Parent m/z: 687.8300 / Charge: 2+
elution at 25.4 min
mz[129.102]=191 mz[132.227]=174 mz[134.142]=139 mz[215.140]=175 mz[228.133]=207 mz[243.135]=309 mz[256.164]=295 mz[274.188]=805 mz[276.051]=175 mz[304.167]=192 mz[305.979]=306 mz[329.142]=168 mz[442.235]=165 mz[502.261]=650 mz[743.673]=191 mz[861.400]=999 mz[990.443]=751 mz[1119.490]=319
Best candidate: AALEEGSSQPTER
P(correct): 90%
Theoretical neutral mass: 1373.6423 Da | Mass error: +2.3 ppm | Intensity explained: 56% | Cleavages seen: 4 of 12 | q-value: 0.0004 | Observed mass: 1373.645 Da | Stretches of unproven order: A1-L3, G6-Q9, P10-R13
Annotation:
mz[129.102]=191[unassigned] mz[132.227]=174[unassigned] mz[134.142]=139[unassigned] mz[215.140]=175[LE-CO internal] mz[228.133]=207[unassigned] mz[243.135]=309[LE internal] mz[256.164]=295[b3] mz[274.188]=805[unassigned] mz[276.051]=175[unassigned] mz[304.167]=192[unassigned] mz[305.979]=306[unassigned] mz[329.142]=168[unassigned] mz[442.235]=165[unassigned] mz[502.261]=650[y4] mz[743.673]=191[unassigned] mz[861.400]=999[y8] mz[990.443]=751[y9] mz[1119.490]=319[y10]

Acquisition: The sample comes from Homo sapiens. Recorded for this sample: run type: fraction series; material: kidney cortex biopsy, pooled; fraction: gel slice 05. Digestion was done with trypsin. Acquired on Q Exactive HF.